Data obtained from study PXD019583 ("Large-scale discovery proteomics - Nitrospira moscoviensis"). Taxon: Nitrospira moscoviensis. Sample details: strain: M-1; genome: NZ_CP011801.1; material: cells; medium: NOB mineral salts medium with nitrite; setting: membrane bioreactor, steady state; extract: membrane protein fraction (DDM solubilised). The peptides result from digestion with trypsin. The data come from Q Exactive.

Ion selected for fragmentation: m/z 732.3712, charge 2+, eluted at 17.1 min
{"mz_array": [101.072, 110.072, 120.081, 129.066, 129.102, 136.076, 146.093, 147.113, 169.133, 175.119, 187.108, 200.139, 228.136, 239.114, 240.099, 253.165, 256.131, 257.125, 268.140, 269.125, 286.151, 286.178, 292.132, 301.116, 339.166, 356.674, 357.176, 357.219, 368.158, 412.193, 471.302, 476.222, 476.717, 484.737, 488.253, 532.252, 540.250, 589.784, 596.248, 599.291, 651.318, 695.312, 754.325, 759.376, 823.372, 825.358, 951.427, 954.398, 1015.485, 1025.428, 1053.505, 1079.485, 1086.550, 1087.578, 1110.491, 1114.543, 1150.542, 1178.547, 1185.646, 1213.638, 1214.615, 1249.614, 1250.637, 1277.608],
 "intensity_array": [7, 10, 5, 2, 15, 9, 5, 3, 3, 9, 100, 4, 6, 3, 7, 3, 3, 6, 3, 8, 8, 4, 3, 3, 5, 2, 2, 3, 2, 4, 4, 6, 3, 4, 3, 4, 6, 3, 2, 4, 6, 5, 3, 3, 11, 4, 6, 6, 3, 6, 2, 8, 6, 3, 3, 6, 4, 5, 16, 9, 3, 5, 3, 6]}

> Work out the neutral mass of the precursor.
1462.728 Da, found by subtracting 1.00728 from the m/z and multiplying the difference by 2.

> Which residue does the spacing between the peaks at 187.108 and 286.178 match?
Observed 99.070, residue mass 99.068, matched to valine (V).

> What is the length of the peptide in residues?
A total of 12 residues.

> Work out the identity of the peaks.
187.108 is y(2) +PA, 286.178 is y(3) +V, 532.252 is b(4), 695.312 is b(5) +Y, 823.372 is b(6) +Q, 412.193 is b(6) 2+, 951.427 is b(7) +Q, 476.222 is b(7) 2+, 1079.485 is b(8) +Q, 540.250 is b(8) 2+, 1178.547 is b(9) +V, 589.784 is b(9) 2+, 1277.608 is b(10) +V, 253.165 is b(2)-NH3, 759.376 is b(6)-CH4SO, 1015.485 is b(8)-CH4SO, 357.219 is a(3), 257.125 is int QQ, 101.072 is Q immonium, 136.076 is Y immonium

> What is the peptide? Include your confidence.
LRDM[+15.9949]YQQQVVPA
Est. probability: 0.99